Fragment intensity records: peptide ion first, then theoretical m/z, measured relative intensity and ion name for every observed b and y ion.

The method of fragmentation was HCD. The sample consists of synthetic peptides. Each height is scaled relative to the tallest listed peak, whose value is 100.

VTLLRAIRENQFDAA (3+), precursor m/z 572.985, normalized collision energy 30
161.092 = 11 = y2
201.123 = 5 = b2
276.119 = 1 = y3
462.311 = 1 = b8++
526.832 = 1 = b9++
583.854 = 2 = b10++
645.831 = 1 = y11++
647.883 = 19 = b11++
702.373 = 1 = y12++
721.417 = 9 = b12++
758.915 = 8 = y13++
778.931 = 100 = b13++
809.439 = 5 = y14++
814.449 = 29 = b14++

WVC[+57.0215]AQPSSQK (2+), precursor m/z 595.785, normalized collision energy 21
147.113 = 3 = y1
286.155 = 42 = b2
362.203 = 3 = y3
446.186 = 14 = b3
449.235 = 1 = y4
453.211 = 18 = y8++
502.745 = 3 = y9++
517.223 = 5 = b4
546.288 = 33 = y5
645.281 = 15 = b5
674.347 = 9 = y6
745.384 = 18 = y7
829.366 = 1 = b7
905.415 = 100 = y8
1004.483 = 8 = y9

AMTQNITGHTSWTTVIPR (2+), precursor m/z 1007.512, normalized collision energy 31
175.119 = 22 = y1
203.085 = 20 = b2
272.172 = 83 = y2
304.133 = 14 = b3
385.256 = 33 = y3
484.324 = 9 = y4
585.372 = 10 = y5
627.833 = 9 = y11++
686.420 = 19 = y6
872.499 = 18 = y7
959.531 = 37 = y8
1060.579 = 49 = y9
1197.637 = 25 = y10
1254.659 = 69 = y11
1355.707 = 100 = y12
1468.791 = 9 = y13
1582.834 = 9 = y14

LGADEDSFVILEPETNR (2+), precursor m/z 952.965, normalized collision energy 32
171.113 = 10 = b2
175.119 = 7 = y1
242.150 = 4 = b3
289.162 = 3 = y2
357.177 = 10 = b4
390.210 = 11 = y3
486.219 = 4 = b5
519.252 = 1 = y4
601.246 = 6 = b6
616.305 = 100 = y5
688.278 = 3 = b7
745.348 = 34 = y6
835.347 = 5 = b8
858.432 = 51 = y7
934.415 = 6 = b9
971.516 = 61 = y8
1047.499 = 2 = b10
1070.584 = 36 = y9
1160.583 = 1 = b11
1217.652 = 16 = y10
1304.684 = 15 = y11
1419.711 = 11 = y12
1548.754 = 4 = y13
1663.781 = 2 = y14
1791.840 = 1 = y16

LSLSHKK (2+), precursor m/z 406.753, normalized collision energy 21
147.113 = 51 = y1
250.153 = 2 = y4++
306.695 = 14 = y5++
499.299 = 20 = y4
612.383 = 3 = y5
666.393 = 100 = b6

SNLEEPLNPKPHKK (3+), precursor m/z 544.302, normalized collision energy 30
147.113 = 6 = y1
202.082 = 100 = b2
275.208 = 5 = y2
315.166 = 21 = b3
367.737 = 4 = y6++
424.759 = 6 = y7++
444.209 = 6 = b4
481.301 = 3 = y8++
509.319 = 12 = y4
529.827 = 98 = y9++
573.251 = 2 = b5
594.348 = 89 = y10++
658.870 = 92 = y11++
715.412 = 99 = y12++
734.467 = 15 = y6
772.433 = 2 = y13++
848.510 = 6 = y7
1058.647 = 5 = y9

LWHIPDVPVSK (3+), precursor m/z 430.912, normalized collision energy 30
147.113 = 28 = y1
215.637 = 59 = y4++
234.145 = 77 = y2
333.213 = 19 = y3
371.211 = 15 = y7++
381.700 = 25 = b6++
430.266 = 90 = y4
437.230 = 100 = b3
529.334 = 13 = y5
550.314 = 30 = b4
589.322 = 6 = y10++
644.361 = 6 = y6
741.414 = 32 = y7
762.393 = 28 = b6
861.462 = 8 = b7

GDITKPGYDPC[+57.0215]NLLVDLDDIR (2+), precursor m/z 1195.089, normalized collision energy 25
175.119 = 7 = y1
288.203 = 45 = y2
387.187 = 38 = b4
403.230 = 7 = y3
515.282 = 11 = b5
631.341 = 20 = y5
937.951 = 27 = y16++
947.447 = 84 = b9
958.520 = 6 = y8
1001.999 = 20 = y17++
1109.065 = 56 = y19++
1442.731 = 100 = y12
1557.758 = 9 = y13
1874.895 = 68 = y16

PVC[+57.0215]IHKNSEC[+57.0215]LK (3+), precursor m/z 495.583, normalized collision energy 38
147.113 = 78 = y1
197.128 = 43 = b2
260.197 = 37 = y2
357.159 = 58 = b3
368.202 = 4 = b6++
420.228 = 40 = y3
439.724 = 14 = y7++
470.243 = 7 = b4
508.253 = 54 = y8++
549.270 = 8 = y4
607.302 = 14 = b5
636.302 = 56 = y5
644.810 = 42 = y10++
694.345 = 24 = y11++
735.397 = 7 = b6
750.345 = 100 = y6
878.440 = 72 = y7
1015.499 = 46 = y8
1128.583 = 6 = y9

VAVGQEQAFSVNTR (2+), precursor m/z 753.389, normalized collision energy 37
171.113 = 100 = b2
175.119 = 20 = y1
270.181 = 10 = b3
276.167 = 12 = y2
327.203 = 6 = b4
390.210 = 31 = y3
455.261 = 2 = b5
489.278 = 20 = y4
576.310 = 73 = y5
584.304 = 2 = b6
668.336 = 1 = y12++
712.362 = 1 = b7
723.378 = 85 = y6
783.400 = 1 = b8
794.416 = 91 = y7
922.474 = 77 = y8
1017.500 = 2 = b10
1051.517 = 70 = y9
1179.575 = 16 = y10
1236.597 = 75 = y11
1335.665 = 13 = y12
1406.702 = 2 = y13

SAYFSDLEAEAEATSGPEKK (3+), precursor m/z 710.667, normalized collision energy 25
147.113 = 3 = y1
159.076 = 17 = b2
275.208 = 3 = y2
322.140 = 26 = b3
469.208 = 3 = b4
501.303 = 2 = y4
558.325 = 3 = y5
573.786 = 2 = y11++
609.304 = 5 = y12++
645.357 = 3 = y6
673.825 = 6 = y13++
730.367 = 10 = y14++
746.404 = 5 = y7
787.881 = 17 = y15++
817.441 = 5 = y8
831.397 = 100 = y16++
904.931 = 86 = y17++
946.484 = 4 = y9
986.463 = 44 = y18++
1017.521 = 6 = y10
1021.981 = 2 = y19++
1146.564 = 4 = y11
1217.601 = 4 = y12
1346.643 = 2 = y13

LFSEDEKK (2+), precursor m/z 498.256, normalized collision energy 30
147.113 = 14 = y1
261.160 = 15 = b2
275.208 = 9 = y2
348.192 = 2 = b3
368.180 = 5 = y6++
404.250 = 5 = y3
441.714 = 18 = y7++
519.277 = 7 = y4
648.320 = 7 = y5
735.352 = 100 = y6
882.420 = 29 = y7

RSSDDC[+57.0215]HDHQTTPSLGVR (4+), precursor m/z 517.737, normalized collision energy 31
175.119 = 11 = y1
314.692 = 44 = y6++
331.209 = 21 = y3
413.492 = 21 = b10+++
444.293 = 23 = y4
446.199 = 11 = b4
447.174 = 16 = b11+++
480.857 = 5 = b12+++
487.175 = 9 = b8++
531.325 = 37 = y5
542.218 = 10 = b14+++
548.299 = 5 = y10++
555.705 = 34 = b9++
561.226 = 26 = b5
619.734 = 20 = b10++
628.378 = 100 = y6
670.258 = 10 = b11++
674.342 = 5 = y12++
720.781 = 6 = b12++
721.257 = 4 = b6
729.425 = 6 = y7
830.473 = 3 = y8
973.343 = 9 = b8
1537.608 = 3 = b13